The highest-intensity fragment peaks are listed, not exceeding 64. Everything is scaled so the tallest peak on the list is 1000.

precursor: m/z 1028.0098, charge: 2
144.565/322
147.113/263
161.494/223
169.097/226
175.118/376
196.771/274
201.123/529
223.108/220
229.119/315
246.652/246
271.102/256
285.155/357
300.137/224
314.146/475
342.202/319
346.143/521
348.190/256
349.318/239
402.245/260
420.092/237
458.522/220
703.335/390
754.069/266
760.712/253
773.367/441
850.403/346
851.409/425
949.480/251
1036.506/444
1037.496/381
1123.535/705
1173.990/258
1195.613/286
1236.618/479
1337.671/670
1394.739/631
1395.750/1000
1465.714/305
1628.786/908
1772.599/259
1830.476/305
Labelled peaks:
| m/z | ion |
|---|---|
| 1628.79 | y14 |
| 1123.54 | y10 |
| 1337.67 | y12 |
| 1236.62 | y11 |
| 314.15 | b4 |
| 1036.51 | y9 |
| 703.34 | y6 |
| 175.12 | y1 |
| 285.16 | internal NGI |
| 850.40 | y7 |
| 1465.71 | y13 |
| 402.25 | y3 |
| 949.48 | y8 |
Plausible peptides:
1. AANGIYQTLSSVFGEDNIR, 0.99
Formula: C89H139N25O31 | Monoisotopic mass: 2054.0069 Da | Mass error: -0.9 ppm | Intensity explained: 39% | Bonds covered: 12 of 18 | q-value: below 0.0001 | Source protein: BRI3-binding protein (bri3bp, A0A8C4GU39) | Neutral mass: 2054.005 Da | Order not fixed by the main ion series: A1-G4, G14-D16, N17-I18

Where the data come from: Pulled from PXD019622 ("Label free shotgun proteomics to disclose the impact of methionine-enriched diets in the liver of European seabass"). The sample was taken from Dicentrarchus labrax. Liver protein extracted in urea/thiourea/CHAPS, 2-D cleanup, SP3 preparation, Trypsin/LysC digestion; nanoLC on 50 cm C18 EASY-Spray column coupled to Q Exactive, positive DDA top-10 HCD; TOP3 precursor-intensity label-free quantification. Sample conditions: material: liver; time: 85 days of feeding. Cleavage enzyme: trypsin. Mass spectrometer used: Q Exactive.